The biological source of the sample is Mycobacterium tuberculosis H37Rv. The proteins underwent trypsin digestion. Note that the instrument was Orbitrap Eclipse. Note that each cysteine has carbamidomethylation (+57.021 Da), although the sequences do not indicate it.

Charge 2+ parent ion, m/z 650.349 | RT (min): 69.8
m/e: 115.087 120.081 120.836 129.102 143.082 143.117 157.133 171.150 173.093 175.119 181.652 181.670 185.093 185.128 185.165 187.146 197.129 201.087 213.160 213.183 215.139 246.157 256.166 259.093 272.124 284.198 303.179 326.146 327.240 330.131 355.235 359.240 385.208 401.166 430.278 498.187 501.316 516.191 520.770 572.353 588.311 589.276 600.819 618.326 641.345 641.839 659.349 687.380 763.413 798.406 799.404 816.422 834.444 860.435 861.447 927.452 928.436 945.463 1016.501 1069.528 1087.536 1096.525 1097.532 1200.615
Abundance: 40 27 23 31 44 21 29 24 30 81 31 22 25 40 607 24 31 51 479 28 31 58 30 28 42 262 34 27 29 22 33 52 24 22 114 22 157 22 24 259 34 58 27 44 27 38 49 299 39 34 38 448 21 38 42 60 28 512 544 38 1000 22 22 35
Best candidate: VLAAEEDAAALAR
How sure: 0.99
Modifications: none; Intensity explained: 87%; Backbone bonds with an ion: 12 of 12; Protein match: Deoxyguanosinetriphosphate triphosphohydrolase-like protein (dgt, P9WNY7); Position in protein: 239-251; Neutral mass: 1298.683 Da; Stretches of unproven order: none
Interpreted peaks: 115.09 = internal AA-CO | 143.08 = internal AA | 157.13 = internal LA-CO | 173.09 = internal AE-CO | 175.12 = y1 | 185.13 = internal LA | 185.17 = a2 | 201.09 = internal AE | 213.16 = b2 | 246.16 = y2 | 256.17 = internal LAA | 259.09 = internal EE | 272.12 = internal AAE | 284.20 = b3 | 327.24 = a4 | 330.13 = internal AEE | 355.24 = b4 | 359.24 = y3 | 385.21 = internal LAAE | 401.17 = internal AAEE | 430.28 = y4 | 501.32 = y5 | 572.35 = y6 | 600.82 = y12^2 | 641.35 = precursor-H2O^2 | 641.84 = precursor-NH3^2 | 687.38 = y7 | 798.41 = y8-H2O | 799.40 = y8-NH3 | 816.42 = y8 | 927.45 = y9-H2O | 928.44 = y9-NH3 | 945.46 = y9 | 1016.50 = y10 | 1069.53 = y11-H2O | 1087.54 = y11 | 1200.62 = y12